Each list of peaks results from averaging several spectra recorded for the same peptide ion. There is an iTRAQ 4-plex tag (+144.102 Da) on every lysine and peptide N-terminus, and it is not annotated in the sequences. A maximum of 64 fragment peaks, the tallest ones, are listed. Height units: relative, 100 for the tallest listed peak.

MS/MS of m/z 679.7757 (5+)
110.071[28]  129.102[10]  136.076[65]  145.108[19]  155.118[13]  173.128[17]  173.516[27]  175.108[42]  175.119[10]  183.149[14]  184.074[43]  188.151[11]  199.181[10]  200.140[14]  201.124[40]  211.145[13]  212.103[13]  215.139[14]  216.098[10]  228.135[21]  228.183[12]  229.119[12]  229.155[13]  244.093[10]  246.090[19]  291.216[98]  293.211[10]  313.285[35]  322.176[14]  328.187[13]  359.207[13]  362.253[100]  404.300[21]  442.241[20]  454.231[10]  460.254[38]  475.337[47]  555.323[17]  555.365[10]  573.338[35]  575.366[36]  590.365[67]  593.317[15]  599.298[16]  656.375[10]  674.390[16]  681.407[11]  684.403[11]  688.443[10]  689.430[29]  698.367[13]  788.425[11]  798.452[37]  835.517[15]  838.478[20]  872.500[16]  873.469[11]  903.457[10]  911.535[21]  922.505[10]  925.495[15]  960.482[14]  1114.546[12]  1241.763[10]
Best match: DVTITNDGATVMNLLNISHPAASILVDIAK
Probability: 90%
Not ruled out: none found
Elemental formula: C143[13C]6H252N38[15N]2O47S
Monoisotopic mass: 3393.8421 Da
Matched intensity: 56%
Order not fixed by the main ion series: D1-V2, A9-H19, P20-L25
Explained peaks: 110.071 -> immonium H | 145.108 -> intact tag | 173.128 -> int(VT-CO) | 200.140 -> int(NL-CO) | 201.124 -> int(VT) | 215.139 -> int(TI) | 216.098 -> int(TN) | 228.135 -> int(NL) | 229.119 -> int(DI) | 244.093 -> int(DGA) | 246.090 -> int(MN) | 291.216 -> y1 | 328.187 -> int(LVD) | 359.207 -> b2 | 362.253 -> y2 | 442.241 -> b3-H2O | 460.254 -> b3 | 475.337 -> y3 | 555.323 -> b4-H2O | 573.338 -> b4 | 590.365 -> y4 | 656.375 -> b5-H2O | 674.390 -> b5 | 681.407 -> y12-NH3++ | 689.430 -> y5 | 788.425 -> b6 | 838.478 -> y15-NH3++ | 903.457 -> b7 | 960.482 -> b8 | 1114.546 -> b10-H2O | 1241.763 -> y11

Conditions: In terms of species, the sample is from Plasmodium falciparum. Fragmented by HCD.